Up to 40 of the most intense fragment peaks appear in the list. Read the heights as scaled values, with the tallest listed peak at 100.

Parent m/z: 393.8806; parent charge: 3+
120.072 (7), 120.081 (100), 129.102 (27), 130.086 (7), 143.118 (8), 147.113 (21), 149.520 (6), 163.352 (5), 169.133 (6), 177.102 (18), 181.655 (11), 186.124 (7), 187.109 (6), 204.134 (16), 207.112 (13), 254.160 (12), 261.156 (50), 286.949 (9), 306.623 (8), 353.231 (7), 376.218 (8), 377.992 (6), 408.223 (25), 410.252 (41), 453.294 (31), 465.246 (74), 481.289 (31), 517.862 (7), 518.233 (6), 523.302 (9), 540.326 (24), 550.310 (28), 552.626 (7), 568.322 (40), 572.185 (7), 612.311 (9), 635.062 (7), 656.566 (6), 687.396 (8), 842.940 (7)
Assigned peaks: {"y1": 147.113, "y2": 204.134, "y3": 261.156, "y4": 408.223, "y5": 465.246, "y6": 612.311, "b2": 254.160, "b3": 353.231, "b4": 410.252, "b5": 481.289, "b6": 568.322, "y1-18": 129.102, "y1-17": 130.086, "y2-18": 186.124, "y2-17": 187.109, "b6-18": 550.310, "a5": 453.294, "a6": 540.326, "Imm-F": 120.081}
Top candidate: RPVGASFGFGGK
P(correct): 99%
Mods: none
Formula: C54H82N16O14
Calculated monoisotopic mass: 1178.6196 Da
Explained intensity: 77%
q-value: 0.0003
Observed mass: 1178.620 Da
Order taken from the database: R1-P2

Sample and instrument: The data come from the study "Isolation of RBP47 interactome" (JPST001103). Sample origin: Arabidopsis thaliana. Sample details: material: leaf; extract: anti-GFP immunoprecipitate, on-bead tryptic digest. The proteins were cleaved with trypsin. The spectra were recorded on LTQ Orbitrap.